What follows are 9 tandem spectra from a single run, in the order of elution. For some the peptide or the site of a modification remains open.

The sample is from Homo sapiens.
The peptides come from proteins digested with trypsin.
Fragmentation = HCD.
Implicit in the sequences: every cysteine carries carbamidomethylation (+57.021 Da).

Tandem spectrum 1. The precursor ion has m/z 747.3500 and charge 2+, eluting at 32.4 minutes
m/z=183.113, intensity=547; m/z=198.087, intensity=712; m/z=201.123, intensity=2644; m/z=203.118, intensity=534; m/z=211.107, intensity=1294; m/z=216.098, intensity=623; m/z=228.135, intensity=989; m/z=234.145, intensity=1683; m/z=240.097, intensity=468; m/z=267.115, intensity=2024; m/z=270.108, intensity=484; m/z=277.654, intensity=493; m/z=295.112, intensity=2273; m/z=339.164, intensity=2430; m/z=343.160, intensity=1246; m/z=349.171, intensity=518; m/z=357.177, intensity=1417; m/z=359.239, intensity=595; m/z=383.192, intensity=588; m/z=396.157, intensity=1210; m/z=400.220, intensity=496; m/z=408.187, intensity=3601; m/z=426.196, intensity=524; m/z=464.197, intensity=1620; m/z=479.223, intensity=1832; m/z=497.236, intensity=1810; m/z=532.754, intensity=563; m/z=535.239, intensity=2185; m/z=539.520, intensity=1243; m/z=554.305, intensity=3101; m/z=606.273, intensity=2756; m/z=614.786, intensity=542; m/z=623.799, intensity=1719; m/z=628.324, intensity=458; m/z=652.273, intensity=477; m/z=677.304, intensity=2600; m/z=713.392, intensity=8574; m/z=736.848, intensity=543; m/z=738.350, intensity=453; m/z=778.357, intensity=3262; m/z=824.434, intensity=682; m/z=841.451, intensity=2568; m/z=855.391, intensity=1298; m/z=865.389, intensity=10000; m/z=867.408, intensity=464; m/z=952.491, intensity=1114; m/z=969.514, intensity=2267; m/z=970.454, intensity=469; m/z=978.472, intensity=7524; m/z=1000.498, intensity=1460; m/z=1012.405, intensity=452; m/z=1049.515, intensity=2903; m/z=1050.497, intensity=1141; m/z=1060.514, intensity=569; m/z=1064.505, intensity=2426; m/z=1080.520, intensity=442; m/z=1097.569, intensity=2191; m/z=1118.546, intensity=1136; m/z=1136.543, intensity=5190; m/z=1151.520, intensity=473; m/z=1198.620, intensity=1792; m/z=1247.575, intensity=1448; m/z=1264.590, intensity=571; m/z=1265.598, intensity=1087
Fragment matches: 234.145 -> y2 +SK; 349.171 -> y3 +D; 464.197 -> y4 +D; 535.239 -> y5 +A; 606.273 -> y6 +A; 677.304 -> y7 +A; 339.164 -> y7 2+; 778.357 -> y8 +T; 865.389 -> y9 +S; 978.472 -> y10 +L; 1049.515 -> y11 +A; 1136.543 -> y12 +S; 1264.590 -> y13 +Q; 357.177 -> b3 +EVQ; 628.324 -> b6 +SAL; 1118.546 -> y12-H2O; 1247.575 -> y13-NH3; 623.799 -> y13-H2O 2+; 211.107 -> b2-H2O; 426.196 -> b4-H2O; 497.236 -> b5-H2O; 201.123 -> a2; 738.350 -> prec-NH3 2+; 198.087 -> int. QS-H2O; 216.098 -> int. QS; 228.135 -> int. VQ; 400.220 -> int. QSAL; 1265.598 -> y13 iso1
Candidate sequences:
1. EVQSALSTAAADDSK via the M+1 peak: high

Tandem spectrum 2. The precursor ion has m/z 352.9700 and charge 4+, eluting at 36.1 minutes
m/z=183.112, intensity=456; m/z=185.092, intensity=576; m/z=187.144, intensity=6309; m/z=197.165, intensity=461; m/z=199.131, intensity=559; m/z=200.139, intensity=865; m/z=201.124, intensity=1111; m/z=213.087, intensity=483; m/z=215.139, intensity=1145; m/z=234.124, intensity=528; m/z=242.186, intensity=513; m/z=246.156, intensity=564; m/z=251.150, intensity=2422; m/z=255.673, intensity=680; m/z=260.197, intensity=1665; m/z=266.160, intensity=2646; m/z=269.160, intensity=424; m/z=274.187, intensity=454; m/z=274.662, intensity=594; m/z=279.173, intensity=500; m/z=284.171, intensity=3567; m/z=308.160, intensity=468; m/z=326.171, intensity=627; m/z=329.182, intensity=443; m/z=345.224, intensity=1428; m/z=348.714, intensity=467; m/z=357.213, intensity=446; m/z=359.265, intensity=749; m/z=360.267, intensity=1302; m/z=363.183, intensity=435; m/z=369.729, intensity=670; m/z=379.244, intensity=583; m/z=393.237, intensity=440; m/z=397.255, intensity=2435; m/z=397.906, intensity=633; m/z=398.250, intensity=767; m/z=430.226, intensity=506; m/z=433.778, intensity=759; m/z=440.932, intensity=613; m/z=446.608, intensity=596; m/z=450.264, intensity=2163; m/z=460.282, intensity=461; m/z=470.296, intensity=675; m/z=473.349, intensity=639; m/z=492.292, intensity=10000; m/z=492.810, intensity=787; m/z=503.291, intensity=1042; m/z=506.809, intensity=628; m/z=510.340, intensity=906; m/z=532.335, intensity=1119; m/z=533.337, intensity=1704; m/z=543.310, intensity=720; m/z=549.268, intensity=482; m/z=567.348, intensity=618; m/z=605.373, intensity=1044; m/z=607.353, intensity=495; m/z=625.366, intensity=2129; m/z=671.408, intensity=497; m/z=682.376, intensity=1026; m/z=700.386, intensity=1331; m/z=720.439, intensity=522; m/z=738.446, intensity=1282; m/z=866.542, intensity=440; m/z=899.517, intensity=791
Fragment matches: 284.171 -> y2 +HK; 397.255 -> y3 +L; 199.131 -> y3 2+; 510.340 -> y4 +I; 255.673 -> y4 2+; 625.366 -> y5 +D; 738.446 -> y6 +I; 369.729 -> y6 2+; 866.542 -> y7 +K; 433.778 -> y7 2+; 446.608 -> y11 3+; 200.139 -> b2 +AK; 329.182 -> b3 +E; 430.226 -> b4 +T; 543.310 -> b5 +L; 671.408 -> b6 +K; 899.517 -> b8 +ID; 450.264 -> b8 2+; 506.809 -> b9 2+ +I; 266.160 -> y2-H2O; 379.244 -> y3-H2O; 607.353 -> y5-H2O; 720.439 -> y6-H2O; 532.335 -> y9-NH3 2+; 183.112 -> b2-NH3; 348.714 -> prec-NH3 4+; 357.213 -> int. KID; 470.296 -> int. LKID
Candidate sequences:
1. AKETLKIDILHK: very high

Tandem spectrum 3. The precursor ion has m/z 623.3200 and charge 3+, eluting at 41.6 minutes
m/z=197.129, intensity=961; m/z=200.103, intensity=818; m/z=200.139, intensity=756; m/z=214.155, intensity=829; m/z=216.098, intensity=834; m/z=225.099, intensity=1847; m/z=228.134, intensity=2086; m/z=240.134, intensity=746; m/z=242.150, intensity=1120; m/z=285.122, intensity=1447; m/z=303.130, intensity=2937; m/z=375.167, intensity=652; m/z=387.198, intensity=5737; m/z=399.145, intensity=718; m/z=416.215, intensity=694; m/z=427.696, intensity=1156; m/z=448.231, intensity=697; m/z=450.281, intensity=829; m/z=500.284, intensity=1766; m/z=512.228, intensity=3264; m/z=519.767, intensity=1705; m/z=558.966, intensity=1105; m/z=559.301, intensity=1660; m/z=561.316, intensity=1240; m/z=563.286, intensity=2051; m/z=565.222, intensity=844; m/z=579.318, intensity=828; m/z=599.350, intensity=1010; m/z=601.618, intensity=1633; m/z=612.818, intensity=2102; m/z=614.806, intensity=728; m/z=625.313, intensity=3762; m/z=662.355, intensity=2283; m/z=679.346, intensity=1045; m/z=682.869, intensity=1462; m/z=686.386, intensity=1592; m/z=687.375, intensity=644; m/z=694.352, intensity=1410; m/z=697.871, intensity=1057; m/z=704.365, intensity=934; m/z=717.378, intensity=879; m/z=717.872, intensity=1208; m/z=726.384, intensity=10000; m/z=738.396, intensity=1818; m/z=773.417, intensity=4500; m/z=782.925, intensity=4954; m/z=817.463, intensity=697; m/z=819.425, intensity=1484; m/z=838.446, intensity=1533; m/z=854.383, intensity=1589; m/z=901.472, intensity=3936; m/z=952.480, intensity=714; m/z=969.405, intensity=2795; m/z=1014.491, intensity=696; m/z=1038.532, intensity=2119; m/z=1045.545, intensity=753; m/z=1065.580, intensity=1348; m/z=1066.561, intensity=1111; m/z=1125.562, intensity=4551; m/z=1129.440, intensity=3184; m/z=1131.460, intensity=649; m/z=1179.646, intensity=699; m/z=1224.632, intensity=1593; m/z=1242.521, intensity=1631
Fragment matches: 387.198 -> y3 +PDR; 500.284 -> y4 +I; 599.350 -> y5 +V; 686.386 -> y6 +S; 773.417 -> y7 +S; 901.472 -> y8 +Q; 1038.532 -> y9 +H; 519.767 -> y9 2+; 1125.562 -> y10 +S; 563.286 -> y10 2+; 1224.632 -> y11 +V; 612.818 -> y11 2+; 662.355 -> y12 2+ +V; 697.871 -> y13 2+ +A; 726.384 -> y14 2+ +G; 782.925 -> y15 2+ +I; 303.130 -> b3 +SSQ; 416.215 -> b4 +I; 717.378 -> y14-H2O 2+; 717.872 -> y14-NH3 2+; 838.446 -> y16-NH3 2+; 285.122 -> b3-H2O; 214.155 -> int. QI-CO; 216.098 -> int. SQ; 225.099 -> int. SH; 228.134 -> int. GAV; 242.150 -> int. QI
Candidate sequences:
1. SSQIGAVVSHQSSVIPDR via the M+1 peak: high

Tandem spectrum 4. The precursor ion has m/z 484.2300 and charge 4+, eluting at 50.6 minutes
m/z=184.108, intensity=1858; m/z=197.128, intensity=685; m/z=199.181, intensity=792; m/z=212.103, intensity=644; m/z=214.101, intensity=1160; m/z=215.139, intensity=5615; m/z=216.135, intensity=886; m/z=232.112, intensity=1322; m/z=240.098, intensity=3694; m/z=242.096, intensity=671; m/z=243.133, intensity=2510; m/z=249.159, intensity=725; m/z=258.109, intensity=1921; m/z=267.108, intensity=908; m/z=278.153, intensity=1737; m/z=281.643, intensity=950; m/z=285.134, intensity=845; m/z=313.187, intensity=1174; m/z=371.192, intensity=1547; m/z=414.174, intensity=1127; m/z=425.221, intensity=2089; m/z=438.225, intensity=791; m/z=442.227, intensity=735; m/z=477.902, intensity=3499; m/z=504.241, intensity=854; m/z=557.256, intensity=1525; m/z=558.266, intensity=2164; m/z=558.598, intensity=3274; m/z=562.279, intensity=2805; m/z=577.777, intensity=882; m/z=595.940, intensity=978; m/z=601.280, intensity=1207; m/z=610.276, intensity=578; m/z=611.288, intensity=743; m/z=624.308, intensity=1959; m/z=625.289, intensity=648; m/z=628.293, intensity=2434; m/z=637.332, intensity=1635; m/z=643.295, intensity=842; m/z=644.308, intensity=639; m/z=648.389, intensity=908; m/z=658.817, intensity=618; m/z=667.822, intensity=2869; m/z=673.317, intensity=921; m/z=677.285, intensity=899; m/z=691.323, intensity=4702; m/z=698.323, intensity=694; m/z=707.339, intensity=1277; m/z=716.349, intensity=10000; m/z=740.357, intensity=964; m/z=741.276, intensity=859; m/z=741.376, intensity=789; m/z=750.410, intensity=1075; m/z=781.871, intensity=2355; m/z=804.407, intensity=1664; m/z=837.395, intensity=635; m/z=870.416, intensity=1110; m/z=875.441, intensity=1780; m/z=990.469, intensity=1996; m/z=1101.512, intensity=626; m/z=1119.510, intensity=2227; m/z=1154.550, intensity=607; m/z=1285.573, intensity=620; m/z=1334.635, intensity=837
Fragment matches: 278.153 -> y2 +MK; 425.221 -> y3 +F; 562.279 -> y4 +H; 281.643 -> y4 2+; 691.323 -> y5 +E; 804.407 -> y6 +I; 875.441 -> y7 +A; 438.225 -> y7 2+; 990.469 -> y8 +D; 1119.510 -> y9 +E; 624.308 -> y10 2+ +K; 1334.635 -> y11 +S; 667.822 -> y11 2+; 716.349 -> y12 2+ +P; 477.902 -> y12 3+; 781.871 -> y13 2+ +M; 243.133 -> b2 +LE; 371.192 -> b3 +Q; 673.317 -> y5-H2O; 658.817 -> y11-H2O 2+; 707.339 -> y12-H2O 2+; 215.139 -> a2; 216.135 -> int. SK; 240.098 -> int. EQ-H2O; 258.109 -> int. EQ; 267.108 -> int. EH; 285.134 -> int. HF; 313.187 -> int. PSK; 414.174 -> int. EHF; 442.227 -> int. PSKE; 557.256 -> int. PSKED; 628.293 -> int. PSKEDA
Candidate sequences:
1. LEQMPSKEDAIEHFMK via the M+1 peak: moderate
2. LEQ[+0.9840]MPSKEDAIEHFMK: very low
The 1 Da shift has two readings: isotope or deamidation.

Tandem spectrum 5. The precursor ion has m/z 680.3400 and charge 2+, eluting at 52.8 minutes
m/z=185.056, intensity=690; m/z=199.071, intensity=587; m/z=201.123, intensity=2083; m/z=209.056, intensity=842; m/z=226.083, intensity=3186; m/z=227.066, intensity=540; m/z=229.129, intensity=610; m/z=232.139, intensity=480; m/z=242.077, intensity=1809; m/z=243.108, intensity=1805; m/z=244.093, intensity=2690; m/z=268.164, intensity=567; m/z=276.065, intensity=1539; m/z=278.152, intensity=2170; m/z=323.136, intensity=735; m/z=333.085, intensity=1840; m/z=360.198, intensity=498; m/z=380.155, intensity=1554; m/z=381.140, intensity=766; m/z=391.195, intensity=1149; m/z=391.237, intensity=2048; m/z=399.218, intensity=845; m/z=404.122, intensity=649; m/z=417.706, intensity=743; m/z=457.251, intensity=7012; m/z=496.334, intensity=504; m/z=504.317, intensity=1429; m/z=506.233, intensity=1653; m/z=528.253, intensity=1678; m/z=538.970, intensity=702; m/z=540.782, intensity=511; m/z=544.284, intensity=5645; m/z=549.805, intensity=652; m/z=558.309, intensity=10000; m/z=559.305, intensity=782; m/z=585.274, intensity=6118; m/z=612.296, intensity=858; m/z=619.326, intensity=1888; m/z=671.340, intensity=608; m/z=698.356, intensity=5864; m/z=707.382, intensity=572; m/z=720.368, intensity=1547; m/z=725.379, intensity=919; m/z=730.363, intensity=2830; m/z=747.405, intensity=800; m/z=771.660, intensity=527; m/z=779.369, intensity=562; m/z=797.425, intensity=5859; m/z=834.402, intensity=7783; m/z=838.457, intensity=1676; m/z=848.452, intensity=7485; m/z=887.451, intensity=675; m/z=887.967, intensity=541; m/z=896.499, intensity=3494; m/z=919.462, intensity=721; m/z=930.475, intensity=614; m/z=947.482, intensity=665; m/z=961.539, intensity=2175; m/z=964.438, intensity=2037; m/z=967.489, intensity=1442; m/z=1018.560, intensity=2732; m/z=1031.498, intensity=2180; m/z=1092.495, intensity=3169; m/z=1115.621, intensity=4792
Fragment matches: 278.152 -> y2 +MK; 391.237 -> y3 +I; 504.317 -> y4 +I; 747.405 -> y6 +QD; 848.452 -> y7 +T; 961.539 -> y8 +L; 1018.560 -> y9 +G; 1115.621 -> y10 +P; 558.309 -> y10 2+; 244.093 -> b2 +EN; 612.296 -> b6; 226.083 -> b2-H2O; 227.066 -> b2-NH3; 323.136 -> b3-H2O; 380.155 -> b4-H2O; 381.140 -> b4-NH3; 671.340 -> prec-NH3 2+; 268.164 -> int. PGL
Candidate sequences:
1. ENPGLTQDIIMK via the M+1 peak: high

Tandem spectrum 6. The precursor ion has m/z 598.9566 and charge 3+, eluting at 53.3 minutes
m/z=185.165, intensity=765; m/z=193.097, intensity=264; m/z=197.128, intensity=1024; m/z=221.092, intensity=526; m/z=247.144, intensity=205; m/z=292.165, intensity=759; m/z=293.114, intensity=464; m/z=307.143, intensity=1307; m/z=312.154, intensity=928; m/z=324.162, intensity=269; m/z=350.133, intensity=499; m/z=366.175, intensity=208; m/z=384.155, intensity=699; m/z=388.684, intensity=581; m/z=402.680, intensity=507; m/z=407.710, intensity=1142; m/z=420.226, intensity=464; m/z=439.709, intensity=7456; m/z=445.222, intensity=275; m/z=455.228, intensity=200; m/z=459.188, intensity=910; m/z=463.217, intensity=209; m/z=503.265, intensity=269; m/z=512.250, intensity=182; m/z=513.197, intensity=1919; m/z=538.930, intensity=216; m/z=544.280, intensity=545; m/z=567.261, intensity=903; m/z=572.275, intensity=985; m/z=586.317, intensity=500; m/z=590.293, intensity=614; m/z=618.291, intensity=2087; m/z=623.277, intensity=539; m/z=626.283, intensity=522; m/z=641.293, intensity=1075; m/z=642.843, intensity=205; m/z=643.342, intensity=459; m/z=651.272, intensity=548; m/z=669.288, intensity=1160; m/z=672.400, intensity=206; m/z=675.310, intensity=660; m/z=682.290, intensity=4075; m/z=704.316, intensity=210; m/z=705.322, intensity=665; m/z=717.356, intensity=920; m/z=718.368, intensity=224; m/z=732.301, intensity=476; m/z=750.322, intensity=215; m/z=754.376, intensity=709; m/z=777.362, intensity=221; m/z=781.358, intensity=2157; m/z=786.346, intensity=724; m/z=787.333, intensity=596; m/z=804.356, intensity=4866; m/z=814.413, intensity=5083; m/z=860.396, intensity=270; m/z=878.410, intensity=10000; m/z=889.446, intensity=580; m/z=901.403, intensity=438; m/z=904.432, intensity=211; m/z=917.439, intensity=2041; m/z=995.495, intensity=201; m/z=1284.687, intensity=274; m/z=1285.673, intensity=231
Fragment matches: 307.143 -> y2 +CK; 420.226 -> y3 +L; 567.261 -> y4 +M[+15.9949]; 682.290 -> y5 +D; 781.358 -> y6 +V; 878.410 -> y7 +P; 439.709 -> y7 2+; 292.165 -> b2 +YK; 455.228 -> b3 +Y; 512.250 -> b4 +G; 675.310 -> b5 +Y; 804.356 -> b6 +E; 402.680 -> b6 2+; 917.439 -> b7 +I; 503.265 -> y4-CH4SO; 618.291 -> y5-CH4SO; 717.356 -> y6-CH4SO; 814.413 -> y7-CH4SO; 860.396 -> y7-H2O; 407.710 -> y7-CH4SO 2+; 786.346 -> b6-H2O; 787.333 -> b6-NH3; 889.446 -> a7; 193.097 -> int. YG-CO; 197.128 -> int. PV; 221.092 -> int. YG; 293.114 -> int. YE; 312.154 -> int. PVD; 350.133 -> int. GYE; 384.155 -> int. YGY; 459.188 -> int. PVDM[+15.9949]; 463.217 -> int. GYEI; 513.197 -> int. YGYE; 572.275 -> int. PVDM[+15.9949]L; 732.301 -> int. PVDM[+15.9949]LC
Candidate sequences:
1. YKYGYEIPVDM[+15.9949]LCK: very high

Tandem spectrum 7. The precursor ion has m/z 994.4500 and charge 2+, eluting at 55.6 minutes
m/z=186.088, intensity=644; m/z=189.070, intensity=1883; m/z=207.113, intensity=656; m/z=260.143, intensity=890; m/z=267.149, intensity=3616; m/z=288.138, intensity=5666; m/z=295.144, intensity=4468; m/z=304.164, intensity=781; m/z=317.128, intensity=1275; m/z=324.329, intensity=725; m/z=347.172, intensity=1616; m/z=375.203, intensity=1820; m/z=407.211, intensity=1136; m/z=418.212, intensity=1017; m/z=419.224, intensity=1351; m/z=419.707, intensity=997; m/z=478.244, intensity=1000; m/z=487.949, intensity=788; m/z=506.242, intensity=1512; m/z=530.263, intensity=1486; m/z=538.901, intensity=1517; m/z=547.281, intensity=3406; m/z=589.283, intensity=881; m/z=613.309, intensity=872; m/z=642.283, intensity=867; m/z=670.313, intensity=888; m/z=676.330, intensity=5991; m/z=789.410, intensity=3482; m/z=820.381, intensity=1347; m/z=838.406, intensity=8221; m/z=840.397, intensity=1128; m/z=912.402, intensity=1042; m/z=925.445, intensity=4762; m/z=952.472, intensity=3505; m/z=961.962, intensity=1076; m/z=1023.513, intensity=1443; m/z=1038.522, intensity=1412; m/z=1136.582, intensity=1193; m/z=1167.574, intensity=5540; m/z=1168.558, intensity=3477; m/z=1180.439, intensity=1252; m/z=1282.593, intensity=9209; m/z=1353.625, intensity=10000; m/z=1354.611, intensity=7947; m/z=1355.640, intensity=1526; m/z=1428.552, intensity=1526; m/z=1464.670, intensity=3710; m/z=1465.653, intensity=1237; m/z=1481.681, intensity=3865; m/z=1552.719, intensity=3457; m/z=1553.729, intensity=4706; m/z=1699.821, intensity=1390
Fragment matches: 419.224 -> y4; 547.281 -> y5 +Q; 676.330 -> y6 +E; 789.410 -> y7 +I; 952.472 -> y8 +Y; 1023.513 -> y9 +A; 1167.574 -> y11 +GS; 1282.593 -> y12 +D; 1353.625 -> y13 +A; 1481.681 -> y14 +Q; 1552.719 -> y15 +A; 189.070 -> b2 +MG; 288.138 -> b3 +V; 506.242 -> b5 +FA; 530.263 -> y5-NH3; 1464.670 -> y14-NH3; 260.143 -> a3; 186.088 -> int. QG; 304.164 -> int. GVF; 347.172 -> int. FAQ; 375.203 -> int. GVFA; 418.212 -> int. FAQA; 1553.729 -> y15 iso1
Candidate sequences:
1. MGVFAQADGSAYIEQGNTK via the M+1 peak: high

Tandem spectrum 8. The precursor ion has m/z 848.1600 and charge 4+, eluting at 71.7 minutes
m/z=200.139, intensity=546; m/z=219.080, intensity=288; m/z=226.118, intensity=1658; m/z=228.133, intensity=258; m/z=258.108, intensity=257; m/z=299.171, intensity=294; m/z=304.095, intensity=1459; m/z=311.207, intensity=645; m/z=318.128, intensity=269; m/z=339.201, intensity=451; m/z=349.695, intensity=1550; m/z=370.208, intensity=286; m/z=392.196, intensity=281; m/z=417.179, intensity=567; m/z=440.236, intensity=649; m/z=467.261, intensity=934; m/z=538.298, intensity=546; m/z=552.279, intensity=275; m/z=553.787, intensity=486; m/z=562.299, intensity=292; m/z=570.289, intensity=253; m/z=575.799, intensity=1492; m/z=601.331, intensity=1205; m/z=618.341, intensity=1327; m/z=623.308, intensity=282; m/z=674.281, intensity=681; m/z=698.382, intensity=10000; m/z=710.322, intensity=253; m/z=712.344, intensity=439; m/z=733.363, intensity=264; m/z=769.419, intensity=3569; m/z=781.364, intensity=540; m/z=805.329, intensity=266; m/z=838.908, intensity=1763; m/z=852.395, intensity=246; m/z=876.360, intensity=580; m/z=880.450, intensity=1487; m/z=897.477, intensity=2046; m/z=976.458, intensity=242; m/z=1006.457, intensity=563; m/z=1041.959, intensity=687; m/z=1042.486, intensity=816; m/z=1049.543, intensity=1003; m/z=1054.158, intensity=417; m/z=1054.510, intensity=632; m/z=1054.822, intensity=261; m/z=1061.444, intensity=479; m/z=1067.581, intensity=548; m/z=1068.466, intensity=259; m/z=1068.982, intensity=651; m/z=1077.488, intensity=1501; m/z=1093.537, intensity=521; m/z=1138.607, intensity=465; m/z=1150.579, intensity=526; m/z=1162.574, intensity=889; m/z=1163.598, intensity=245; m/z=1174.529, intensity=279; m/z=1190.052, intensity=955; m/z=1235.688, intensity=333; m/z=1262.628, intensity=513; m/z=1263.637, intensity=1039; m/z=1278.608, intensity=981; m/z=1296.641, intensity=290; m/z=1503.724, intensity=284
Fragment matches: 601.331 -> y6; 698.382 -> y7 +P; 349.695 -> y7 2+; 769.419 -> y8 +A; 897.477 -> y9 +Q; 1067.581 -> y11 +GI; 1138.607 -> y12 +A; 1235.688 -> y13 +P; 618.341 -> y13 2+; 304.095 -> b3 +DMG; 417.179 -> b4 +L; 674.281 -> b6 +QE; 805.329 -> b7 +M; 876.360 -> b8 +A; 1061.444 -> b10 +GQ; 1174.529 -> b11 +L; 1006.457 -> b20 2+; 1041.959 -> b21 2+ +A; 1077.488 -> b22 2+ +A; 1190.052 -> b25 2+ +PAG; 200.139 -> y2-H2O; 880.450 -> y9-NH3; 440.236 -> y9-H2O 2+; 1068.982 -> b22-NH3 2+; 219.080 -> a2; 226.118 -> int. PQ; 258.108 -> int. QE; 299.171 -> int. GLQ; 339.201 -> int. PAGI; 370.208 -> int. QLQ; 467.261 -> int. PAGIQ; 538.298 -> int. PAGIQA; 552.279 -> int. PPQSAA
Candidate sequences:
1. DMGLQEMAGQLQAATHQGSGAAPAGIQAPPQSAAK via the M+1 peak: high

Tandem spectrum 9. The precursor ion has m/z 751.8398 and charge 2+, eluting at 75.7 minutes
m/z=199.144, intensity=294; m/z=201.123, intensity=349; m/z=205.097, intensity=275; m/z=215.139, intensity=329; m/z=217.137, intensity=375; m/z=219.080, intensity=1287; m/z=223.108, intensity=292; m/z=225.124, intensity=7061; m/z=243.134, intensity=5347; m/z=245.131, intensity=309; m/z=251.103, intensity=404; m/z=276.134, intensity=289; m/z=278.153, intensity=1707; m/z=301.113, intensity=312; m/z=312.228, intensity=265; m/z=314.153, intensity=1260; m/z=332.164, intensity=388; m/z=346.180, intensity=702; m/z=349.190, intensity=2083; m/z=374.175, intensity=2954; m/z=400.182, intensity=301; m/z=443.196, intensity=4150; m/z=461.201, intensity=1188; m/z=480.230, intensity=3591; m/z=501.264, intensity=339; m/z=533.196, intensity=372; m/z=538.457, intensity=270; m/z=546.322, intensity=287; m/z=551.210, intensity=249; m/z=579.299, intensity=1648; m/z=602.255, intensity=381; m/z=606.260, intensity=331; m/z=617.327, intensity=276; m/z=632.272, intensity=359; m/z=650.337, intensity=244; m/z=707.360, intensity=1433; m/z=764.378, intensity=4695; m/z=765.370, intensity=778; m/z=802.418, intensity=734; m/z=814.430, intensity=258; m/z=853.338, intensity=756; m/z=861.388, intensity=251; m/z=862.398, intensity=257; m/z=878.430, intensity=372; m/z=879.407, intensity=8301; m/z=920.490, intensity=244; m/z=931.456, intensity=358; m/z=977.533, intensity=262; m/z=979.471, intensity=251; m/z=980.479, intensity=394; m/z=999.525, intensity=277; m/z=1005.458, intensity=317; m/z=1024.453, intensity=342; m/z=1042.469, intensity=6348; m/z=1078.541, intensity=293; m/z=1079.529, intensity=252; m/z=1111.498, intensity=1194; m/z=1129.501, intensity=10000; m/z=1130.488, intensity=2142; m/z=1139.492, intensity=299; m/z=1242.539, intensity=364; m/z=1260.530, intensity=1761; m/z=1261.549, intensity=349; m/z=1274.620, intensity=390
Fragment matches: 278.153 -> y2 +MK; 349.190 -> y3 +A; 480.230 -> y4 +M; 579.299 -> y5 +V; 650.337 -> y6 +A; 707.360 -> y7 +G; 764.378 -> y8 +G; 332.164 -> y3-NH3; 861.388 -> y9-NH3; 1024.453 -> y10-NH3; 1111.498 -> y11-NH3; 1242.539 -> y12-NH3; 862.398 -> y9-NH3 iso1
Candidate sequences:
1. [+43.0058]-SIMSYNGGAVMAMK: very high